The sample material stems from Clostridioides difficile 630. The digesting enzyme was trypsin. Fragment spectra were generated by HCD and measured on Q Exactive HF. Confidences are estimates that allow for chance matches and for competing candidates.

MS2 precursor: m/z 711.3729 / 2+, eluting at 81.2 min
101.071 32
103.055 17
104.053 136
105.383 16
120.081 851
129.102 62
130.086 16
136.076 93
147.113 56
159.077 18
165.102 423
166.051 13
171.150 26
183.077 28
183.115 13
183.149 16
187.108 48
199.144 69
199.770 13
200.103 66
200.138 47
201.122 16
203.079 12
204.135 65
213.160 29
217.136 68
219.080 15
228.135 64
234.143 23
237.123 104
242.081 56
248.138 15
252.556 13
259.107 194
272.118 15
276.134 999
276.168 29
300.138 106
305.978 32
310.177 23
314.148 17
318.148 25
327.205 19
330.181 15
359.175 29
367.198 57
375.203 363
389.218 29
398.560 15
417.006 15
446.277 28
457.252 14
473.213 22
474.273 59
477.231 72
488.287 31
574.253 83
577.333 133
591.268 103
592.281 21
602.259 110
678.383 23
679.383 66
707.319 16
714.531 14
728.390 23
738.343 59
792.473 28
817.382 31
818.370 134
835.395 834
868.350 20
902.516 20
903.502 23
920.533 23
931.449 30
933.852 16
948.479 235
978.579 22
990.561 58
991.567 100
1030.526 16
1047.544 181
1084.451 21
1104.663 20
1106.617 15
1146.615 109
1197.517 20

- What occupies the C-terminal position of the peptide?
  K, that is, lysine.

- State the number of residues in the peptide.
  A total of 12 residues.

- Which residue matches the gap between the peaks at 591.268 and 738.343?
  That is a gap of 147.075, so it matches phenylalanine (F) (residue mass 147.068).

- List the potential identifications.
  1. FQVVLPFNNESK (confident, 99%)

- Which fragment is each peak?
  101.071 [immonium Q]; 120.081 [immonium F]; 129.102 [y1-H2O]; 130.086 [y1-NH3]; 147.113 [y1]; 171.150 [int(VV-CO)]; 199.144 [int(VV)]; 200.138 [int(QV-CO)]; 213.160 [int(VL)]; 228.135 [int(QV)]; 234.143 [y2]; 248.138 [a2]; 259.107 [b2-NH3]; 276.134 [b2]; 327.205 [int(QVV)]; 375.203 [b3]; 446.277 [a4]; 473.213 [int(PFNN)]; 474.273 [b4]; 477.231 [y4]; 574.253 [y5-NH3]; 591.268 [y5]; 602.259 [int(PFNNE)]; 738.343 [y6]; 817.382 [y7-H2O]; 818.370 [y7-NH3]; 835.395 [y7]; 931.449 [y8-NH3]; 948.479 [y8]; 1030.526 [y9-NH3]; 1047.544 [y9]; 1146.615 [y10]

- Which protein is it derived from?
  Lipoate-protein ligase (CD630_00460, Q18CC7), residues 243 to 254.

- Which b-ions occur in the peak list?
  b2, b3 and b4.

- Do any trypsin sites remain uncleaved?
  No missed sites.